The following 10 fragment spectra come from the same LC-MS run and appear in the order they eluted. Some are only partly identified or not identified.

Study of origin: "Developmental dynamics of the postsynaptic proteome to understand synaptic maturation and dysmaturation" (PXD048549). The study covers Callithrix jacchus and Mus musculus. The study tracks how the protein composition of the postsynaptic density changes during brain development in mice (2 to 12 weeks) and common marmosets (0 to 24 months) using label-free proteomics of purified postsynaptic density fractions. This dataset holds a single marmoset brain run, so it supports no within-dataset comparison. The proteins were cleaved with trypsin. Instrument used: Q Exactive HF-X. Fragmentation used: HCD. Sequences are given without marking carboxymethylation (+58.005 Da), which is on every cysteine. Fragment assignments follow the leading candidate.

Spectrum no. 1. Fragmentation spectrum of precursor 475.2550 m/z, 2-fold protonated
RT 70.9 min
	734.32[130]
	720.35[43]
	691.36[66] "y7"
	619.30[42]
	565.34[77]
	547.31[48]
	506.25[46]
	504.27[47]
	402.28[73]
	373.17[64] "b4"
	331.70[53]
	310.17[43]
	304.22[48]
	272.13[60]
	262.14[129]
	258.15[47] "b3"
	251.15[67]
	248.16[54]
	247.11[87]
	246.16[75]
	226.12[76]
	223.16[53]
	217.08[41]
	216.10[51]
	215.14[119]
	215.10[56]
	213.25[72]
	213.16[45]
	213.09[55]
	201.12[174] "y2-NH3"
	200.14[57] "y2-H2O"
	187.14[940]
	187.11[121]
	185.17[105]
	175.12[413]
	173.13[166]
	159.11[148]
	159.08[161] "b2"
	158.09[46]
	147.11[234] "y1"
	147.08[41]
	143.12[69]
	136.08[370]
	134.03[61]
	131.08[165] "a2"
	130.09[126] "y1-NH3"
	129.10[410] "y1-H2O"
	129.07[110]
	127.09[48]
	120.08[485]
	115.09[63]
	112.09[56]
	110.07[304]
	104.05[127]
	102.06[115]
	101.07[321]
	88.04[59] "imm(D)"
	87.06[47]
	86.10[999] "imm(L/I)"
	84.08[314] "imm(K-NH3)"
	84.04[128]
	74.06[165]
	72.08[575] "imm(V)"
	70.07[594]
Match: SAVDAISSAK as its M+1 isotope
Confidence in the match: 0.45
Other possibilities: something else - 0.55

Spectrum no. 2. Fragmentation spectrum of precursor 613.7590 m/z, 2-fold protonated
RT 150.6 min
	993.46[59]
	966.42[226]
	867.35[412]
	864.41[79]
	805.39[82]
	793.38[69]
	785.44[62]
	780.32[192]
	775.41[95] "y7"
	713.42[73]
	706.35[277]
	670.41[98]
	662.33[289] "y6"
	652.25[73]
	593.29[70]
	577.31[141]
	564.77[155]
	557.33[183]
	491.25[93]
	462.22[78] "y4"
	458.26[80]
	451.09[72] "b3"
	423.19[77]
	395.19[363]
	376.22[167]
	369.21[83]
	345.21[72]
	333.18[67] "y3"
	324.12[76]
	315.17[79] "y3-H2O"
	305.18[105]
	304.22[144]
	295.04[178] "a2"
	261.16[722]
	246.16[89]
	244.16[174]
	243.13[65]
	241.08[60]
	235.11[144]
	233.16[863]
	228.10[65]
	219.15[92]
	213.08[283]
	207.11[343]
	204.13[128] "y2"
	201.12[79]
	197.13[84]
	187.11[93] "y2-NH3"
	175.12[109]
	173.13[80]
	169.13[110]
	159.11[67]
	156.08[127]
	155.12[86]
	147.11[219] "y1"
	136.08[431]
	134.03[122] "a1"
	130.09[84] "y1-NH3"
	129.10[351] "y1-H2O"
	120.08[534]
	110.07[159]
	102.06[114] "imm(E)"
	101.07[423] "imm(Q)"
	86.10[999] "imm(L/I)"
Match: CCQISIEEGK as its M+1 isotope
Confidence in the match: 0.90

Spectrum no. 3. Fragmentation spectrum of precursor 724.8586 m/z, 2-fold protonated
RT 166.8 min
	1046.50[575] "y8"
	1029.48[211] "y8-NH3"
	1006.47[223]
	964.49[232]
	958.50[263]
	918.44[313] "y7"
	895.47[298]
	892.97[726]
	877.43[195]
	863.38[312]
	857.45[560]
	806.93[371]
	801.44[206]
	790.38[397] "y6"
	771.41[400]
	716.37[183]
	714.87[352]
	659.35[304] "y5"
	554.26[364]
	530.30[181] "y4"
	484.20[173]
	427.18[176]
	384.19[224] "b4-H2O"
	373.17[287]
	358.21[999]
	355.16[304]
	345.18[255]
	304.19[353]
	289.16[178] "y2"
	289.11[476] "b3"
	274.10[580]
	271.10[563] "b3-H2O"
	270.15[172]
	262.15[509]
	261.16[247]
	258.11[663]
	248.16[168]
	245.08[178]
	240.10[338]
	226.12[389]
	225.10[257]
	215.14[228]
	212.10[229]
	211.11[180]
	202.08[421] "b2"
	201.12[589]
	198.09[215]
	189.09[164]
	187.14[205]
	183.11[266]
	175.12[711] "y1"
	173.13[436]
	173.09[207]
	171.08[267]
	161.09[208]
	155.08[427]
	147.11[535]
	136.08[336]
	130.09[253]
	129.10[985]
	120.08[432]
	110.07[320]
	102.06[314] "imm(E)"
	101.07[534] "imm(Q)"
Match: SNSIQQMEQLNR as its M+1 isotope
Confidence in the match: 0.90

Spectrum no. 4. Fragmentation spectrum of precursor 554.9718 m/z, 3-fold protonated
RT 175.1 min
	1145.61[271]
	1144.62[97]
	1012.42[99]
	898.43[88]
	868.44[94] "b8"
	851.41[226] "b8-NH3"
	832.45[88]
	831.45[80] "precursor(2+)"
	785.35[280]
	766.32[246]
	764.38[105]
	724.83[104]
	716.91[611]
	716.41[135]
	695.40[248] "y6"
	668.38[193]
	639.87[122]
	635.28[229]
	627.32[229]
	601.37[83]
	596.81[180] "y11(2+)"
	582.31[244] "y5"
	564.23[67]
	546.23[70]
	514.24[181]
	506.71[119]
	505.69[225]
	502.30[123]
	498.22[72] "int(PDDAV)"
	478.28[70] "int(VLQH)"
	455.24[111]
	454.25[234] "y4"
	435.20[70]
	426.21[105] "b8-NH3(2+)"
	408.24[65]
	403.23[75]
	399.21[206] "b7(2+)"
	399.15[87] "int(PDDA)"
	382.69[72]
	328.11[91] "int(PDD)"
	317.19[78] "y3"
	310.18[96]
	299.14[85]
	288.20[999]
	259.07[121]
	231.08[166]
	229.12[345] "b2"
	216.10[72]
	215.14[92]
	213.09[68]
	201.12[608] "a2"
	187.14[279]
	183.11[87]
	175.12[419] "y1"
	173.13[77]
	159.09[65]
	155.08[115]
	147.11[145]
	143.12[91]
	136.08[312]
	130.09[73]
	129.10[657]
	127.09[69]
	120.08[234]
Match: LDIKPDDAVLQHAAR as its M+1 isotope
Confidence in the match: 0.99

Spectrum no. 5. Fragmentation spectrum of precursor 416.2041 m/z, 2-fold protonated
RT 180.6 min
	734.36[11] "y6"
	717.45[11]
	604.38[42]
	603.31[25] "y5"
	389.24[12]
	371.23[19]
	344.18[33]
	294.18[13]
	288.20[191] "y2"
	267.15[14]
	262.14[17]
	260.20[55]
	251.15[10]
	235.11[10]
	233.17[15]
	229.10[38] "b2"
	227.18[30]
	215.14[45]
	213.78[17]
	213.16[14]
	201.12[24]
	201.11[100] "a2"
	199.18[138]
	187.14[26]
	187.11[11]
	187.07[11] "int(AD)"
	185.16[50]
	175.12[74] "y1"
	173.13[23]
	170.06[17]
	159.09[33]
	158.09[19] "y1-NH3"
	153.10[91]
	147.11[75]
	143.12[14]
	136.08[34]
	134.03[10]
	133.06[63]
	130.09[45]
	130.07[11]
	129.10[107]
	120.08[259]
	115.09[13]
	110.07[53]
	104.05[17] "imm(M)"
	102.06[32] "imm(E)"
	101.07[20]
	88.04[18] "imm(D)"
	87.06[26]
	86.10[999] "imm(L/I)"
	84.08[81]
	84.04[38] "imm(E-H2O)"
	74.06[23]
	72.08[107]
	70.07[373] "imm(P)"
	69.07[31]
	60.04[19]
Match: PMEADIR
Confidence in the match: 0.30
Other possibilities: something else - 0.70

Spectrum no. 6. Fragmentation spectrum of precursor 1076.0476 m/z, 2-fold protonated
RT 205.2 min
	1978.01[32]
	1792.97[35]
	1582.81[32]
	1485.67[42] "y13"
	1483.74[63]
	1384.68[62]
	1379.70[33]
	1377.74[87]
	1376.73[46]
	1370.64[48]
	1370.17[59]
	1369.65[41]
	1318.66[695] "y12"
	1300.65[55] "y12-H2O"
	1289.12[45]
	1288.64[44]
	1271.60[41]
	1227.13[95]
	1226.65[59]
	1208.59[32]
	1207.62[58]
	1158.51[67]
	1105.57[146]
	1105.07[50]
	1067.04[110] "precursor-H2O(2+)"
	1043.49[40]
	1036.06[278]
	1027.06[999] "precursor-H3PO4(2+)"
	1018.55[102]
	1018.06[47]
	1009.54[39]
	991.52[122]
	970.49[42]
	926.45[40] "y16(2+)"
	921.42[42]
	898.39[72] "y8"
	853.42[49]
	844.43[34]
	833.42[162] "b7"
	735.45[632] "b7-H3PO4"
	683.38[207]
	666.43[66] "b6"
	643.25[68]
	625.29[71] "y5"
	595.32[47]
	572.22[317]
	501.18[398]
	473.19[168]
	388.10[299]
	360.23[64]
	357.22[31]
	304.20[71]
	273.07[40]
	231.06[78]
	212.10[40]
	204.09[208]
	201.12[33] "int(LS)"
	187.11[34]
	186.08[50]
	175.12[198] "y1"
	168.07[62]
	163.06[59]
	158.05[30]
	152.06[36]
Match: VLSPLRS[Phospho]PPLIGSESAYER
Confidence in the match: 0.90

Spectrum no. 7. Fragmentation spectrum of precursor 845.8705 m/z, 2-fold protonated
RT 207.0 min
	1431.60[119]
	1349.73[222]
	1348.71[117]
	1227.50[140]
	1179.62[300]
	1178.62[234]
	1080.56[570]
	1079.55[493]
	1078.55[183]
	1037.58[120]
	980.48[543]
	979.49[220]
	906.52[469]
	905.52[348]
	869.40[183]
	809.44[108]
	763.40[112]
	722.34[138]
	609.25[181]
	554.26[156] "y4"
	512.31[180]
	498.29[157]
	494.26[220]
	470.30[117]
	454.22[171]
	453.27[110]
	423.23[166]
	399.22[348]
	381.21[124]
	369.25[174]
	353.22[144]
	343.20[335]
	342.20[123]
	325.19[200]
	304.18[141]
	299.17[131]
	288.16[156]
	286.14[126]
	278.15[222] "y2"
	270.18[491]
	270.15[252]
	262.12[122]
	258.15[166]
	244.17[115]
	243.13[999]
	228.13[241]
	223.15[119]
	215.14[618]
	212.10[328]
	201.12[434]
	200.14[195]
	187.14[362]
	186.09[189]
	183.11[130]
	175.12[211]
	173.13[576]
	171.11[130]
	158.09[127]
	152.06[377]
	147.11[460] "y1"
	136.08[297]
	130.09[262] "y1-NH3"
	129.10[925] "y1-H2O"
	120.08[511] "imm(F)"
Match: KMEMEMEQVFEMK as its M+1 isotope
Confidence in the match: 0.40
Other possibilities: something else - 0.60

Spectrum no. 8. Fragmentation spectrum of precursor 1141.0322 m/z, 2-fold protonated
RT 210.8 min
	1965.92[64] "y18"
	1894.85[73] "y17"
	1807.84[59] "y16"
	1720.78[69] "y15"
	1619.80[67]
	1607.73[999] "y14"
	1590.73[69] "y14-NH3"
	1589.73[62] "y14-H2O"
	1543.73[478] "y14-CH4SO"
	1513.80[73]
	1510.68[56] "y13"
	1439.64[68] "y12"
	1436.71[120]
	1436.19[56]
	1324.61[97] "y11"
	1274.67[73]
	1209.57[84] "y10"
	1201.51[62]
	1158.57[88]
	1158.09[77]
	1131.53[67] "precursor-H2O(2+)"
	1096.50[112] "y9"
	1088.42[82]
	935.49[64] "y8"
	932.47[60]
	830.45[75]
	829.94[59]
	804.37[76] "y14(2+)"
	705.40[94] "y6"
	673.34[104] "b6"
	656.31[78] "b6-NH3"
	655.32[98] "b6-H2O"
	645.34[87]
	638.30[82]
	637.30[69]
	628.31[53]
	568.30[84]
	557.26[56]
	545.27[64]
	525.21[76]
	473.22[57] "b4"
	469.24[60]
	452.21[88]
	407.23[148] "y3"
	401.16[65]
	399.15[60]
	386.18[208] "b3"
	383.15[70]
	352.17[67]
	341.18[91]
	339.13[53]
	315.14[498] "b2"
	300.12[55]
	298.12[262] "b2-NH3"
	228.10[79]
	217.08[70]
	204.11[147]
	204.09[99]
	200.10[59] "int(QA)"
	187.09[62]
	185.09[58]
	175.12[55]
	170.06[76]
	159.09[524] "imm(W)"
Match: WQASSLPADDLCTENAIM[Oxidation]LK as its M+1 isotope
Confidence in the match: 0.99

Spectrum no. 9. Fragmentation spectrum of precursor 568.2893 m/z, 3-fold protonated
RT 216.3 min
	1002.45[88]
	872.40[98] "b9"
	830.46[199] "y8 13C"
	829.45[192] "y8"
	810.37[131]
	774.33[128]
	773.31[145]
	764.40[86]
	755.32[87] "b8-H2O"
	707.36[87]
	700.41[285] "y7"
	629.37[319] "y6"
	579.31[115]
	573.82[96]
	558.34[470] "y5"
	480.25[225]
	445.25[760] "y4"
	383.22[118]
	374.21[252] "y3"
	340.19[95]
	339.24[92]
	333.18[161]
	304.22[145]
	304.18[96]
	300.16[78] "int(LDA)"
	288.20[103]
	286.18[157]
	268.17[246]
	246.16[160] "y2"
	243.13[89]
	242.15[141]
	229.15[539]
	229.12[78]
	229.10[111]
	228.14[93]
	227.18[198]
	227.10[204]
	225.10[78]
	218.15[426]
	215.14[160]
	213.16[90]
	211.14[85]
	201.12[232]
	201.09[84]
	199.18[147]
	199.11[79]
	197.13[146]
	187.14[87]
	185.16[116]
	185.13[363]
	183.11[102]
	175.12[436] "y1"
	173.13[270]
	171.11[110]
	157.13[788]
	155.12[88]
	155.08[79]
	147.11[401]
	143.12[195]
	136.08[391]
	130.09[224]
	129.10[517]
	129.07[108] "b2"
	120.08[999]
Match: AGSEELDAVEAALAQAR as its M+2 isotope
Confidence in the match: 0.99

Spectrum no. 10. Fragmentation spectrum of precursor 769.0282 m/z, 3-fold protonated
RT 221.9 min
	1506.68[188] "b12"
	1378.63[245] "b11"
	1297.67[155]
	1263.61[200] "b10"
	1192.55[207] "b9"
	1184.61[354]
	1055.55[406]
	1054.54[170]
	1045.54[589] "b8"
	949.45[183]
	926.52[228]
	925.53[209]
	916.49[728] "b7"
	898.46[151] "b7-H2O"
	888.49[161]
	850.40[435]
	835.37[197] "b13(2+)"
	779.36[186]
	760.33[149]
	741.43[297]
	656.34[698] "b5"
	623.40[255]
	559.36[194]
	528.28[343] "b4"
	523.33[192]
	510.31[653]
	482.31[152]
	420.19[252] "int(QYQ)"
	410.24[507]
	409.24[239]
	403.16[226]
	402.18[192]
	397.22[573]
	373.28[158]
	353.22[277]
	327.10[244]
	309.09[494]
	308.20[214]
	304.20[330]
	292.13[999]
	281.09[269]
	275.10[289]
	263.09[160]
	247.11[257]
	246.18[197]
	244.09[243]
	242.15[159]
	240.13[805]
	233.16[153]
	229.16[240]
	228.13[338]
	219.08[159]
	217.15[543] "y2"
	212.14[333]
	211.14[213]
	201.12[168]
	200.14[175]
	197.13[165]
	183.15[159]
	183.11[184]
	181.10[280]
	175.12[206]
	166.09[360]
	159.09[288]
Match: ERLEQLFEM[Oxidation]ADQYQYQVV
Confidence in the match: 0.99